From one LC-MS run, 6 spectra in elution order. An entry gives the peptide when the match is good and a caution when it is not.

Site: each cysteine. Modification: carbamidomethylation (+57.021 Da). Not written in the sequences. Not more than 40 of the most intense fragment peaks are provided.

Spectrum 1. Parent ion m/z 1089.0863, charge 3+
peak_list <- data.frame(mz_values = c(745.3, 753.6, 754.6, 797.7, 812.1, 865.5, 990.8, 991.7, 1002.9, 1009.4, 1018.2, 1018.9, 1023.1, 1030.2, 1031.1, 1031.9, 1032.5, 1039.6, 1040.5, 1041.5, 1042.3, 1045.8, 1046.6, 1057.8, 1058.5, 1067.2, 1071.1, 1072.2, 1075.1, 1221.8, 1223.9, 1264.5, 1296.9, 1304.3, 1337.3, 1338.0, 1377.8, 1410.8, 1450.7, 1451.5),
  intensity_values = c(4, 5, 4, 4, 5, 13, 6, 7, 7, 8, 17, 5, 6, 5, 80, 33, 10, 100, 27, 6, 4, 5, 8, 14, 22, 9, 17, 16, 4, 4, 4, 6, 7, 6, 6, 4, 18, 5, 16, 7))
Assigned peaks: none made
Possible identities: no reliable match
Precursor neutral mass: 3264.237 Da

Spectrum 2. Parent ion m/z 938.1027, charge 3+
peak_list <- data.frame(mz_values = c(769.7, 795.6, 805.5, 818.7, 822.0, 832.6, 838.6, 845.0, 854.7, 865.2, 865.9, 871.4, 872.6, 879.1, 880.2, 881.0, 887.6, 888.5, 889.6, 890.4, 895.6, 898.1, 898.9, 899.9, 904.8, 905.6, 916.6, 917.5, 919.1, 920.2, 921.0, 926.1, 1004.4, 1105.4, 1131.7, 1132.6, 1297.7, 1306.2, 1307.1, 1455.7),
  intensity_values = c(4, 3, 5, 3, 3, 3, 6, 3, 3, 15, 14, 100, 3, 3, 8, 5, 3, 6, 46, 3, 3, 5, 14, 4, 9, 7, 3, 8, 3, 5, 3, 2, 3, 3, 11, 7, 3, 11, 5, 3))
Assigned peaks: none made
Possible identities: unidentified
Precursor neutral mass: 2811.286 Da

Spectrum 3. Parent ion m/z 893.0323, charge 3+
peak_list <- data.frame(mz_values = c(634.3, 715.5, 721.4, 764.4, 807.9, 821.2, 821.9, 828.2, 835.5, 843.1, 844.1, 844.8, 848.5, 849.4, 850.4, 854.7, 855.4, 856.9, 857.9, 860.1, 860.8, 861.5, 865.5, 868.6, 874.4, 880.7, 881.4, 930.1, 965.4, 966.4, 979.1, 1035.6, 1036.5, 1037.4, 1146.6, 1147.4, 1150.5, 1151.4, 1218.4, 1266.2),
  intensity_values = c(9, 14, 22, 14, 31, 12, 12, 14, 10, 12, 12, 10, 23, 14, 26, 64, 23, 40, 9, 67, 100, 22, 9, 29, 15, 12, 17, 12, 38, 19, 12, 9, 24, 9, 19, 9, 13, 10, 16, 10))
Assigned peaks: none made
Possible identities: no confident match
Precursor neutral mass: 2676.075 Da

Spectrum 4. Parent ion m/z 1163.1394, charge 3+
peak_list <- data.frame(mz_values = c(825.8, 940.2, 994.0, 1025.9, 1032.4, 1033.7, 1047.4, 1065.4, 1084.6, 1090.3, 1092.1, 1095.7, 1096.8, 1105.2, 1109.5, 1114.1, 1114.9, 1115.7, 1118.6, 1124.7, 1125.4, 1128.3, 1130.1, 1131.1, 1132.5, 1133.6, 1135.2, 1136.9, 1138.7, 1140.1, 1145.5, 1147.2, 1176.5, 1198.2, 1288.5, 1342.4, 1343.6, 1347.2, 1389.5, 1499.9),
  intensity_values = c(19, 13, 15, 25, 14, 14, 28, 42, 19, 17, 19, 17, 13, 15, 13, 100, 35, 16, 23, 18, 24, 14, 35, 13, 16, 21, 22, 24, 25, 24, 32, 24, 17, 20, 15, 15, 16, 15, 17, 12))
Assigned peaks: none made
Possible identities: unidentified
Precursor neutral mass: 3486.396 Da

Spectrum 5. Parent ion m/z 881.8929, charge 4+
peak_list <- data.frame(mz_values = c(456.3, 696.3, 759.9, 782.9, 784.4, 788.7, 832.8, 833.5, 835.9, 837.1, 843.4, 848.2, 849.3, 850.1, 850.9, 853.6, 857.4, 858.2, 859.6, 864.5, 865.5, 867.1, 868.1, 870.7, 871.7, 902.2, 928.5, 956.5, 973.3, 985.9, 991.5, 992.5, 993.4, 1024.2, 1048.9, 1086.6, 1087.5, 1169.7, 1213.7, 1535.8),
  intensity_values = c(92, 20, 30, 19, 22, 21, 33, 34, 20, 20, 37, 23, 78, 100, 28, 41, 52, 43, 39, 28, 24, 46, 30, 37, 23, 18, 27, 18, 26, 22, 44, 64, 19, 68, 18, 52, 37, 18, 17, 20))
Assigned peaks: none made
Possible identities: no reliable match
Precursor neutral mass: 3523.542 Da

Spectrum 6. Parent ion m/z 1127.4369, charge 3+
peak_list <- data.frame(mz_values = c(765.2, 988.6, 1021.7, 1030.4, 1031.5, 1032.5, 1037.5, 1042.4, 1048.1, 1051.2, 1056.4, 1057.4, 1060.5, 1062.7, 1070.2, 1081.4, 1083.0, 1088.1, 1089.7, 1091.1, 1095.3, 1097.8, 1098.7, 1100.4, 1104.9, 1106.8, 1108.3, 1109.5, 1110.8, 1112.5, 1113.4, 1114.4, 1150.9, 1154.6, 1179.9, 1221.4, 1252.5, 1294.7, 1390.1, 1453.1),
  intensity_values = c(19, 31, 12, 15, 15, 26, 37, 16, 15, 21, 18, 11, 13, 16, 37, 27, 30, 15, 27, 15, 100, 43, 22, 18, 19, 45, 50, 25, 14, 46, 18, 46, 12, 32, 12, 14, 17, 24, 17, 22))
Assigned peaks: none made
Possible identities: not identified
Precursor neutral mass: 3379.289 Da

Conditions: Sample species: Mus musculus. Global hippocampal phosphoproteome profiling of the 5XFAD familial Alzheimer's disease mouse model versus wild-type mice across three ages (three, six and nine months) with equal numbers of males and females. These runs belong to the nine-month time point. Conditions of this sample: material: hippocampus; time: 9 months of age; extract: TiO2-enriched phosphopeptides. Proteolysis: trypsin. Spectra were recorded on LTQ Orbitrap Elite using CID fragmentation. Low-resolution MS/MS; allow 0.5 m/z on fragment masses.